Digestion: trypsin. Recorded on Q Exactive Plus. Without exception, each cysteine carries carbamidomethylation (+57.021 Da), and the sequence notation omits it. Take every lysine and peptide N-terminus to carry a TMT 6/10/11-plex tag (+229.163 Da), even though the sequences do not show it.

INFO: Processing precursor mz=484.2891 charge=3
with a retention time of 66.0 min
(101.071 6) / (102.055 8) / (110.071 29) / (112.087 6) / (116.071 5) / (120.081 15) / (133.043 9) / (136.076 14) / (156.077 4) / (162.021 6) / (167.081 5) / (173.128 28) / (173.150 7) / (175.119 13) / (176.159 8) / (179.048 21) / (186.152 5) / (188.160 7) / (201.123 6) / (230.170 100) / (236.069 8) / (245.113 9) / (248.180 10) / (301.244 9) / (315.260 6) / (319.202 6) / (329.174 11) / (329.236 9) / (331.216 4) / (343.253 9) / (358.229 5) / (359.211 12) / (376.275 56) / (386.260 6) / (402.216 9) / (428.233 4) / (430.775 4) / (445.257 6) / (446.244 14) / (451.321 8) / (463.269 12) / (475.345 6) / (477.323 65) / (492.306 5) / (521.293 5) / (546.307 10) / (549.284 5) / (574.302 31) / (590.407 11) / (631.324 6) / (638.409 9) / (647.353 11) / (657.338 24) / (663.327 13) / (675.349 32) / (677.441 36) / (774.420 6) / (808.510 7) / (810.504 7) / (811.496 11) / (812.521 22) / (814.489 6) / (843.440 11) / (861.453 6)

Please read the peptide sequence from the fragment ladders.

The 3+ precursor ion, m/z 484.2891, has neutral mass 1449.845 Da.

y ladder from the C-terminus, baseline water + proton = 19.018:
y1 376.275: +357.257 = K(+229.16)
y2 477.323: +101.048 = T
y3 590.407: +113.084 = L/I
y4 677.441: +87.034 = S
The gap from the last y ion to the whole peptide (MH+) is 773.41, which corresponds to a stretch that the mass alone does not identify

b series, read from the N-terminus, beginning at a proton (1.007):
b1 359.211: +358.204 = E with the terminal +229.16
b2 446.244: +87.033 = S
b3 574.302: +128.058 = Q
b4 675.349: +101.047 = T
b5 774.420: +99.071 = V
b6 861.453: +87.033 = S
(MH+ - H2O) less the final b ion: 571.39 = a stretch that the mass alone does not identify

We match the spectrum to ESQTVSITK, calculated mass 1449.844 Da. Telling L from I takes more than these masses.

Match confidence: 99%
Explained peaks:
immonium Q 101.071
immonium E 102.055
tag ion 230.170
a1 331.216
b1 359.211
y1 376.275
b2-H2O 428.233
b2 446.244
y2 477.323
a3 546.307
b3 574.302
y3 590.407
a4 647.353
b4-H2O 657.338
b4 675.349
y4 677.441
b5 774.420
b6-H2O 843.440
b6 861.453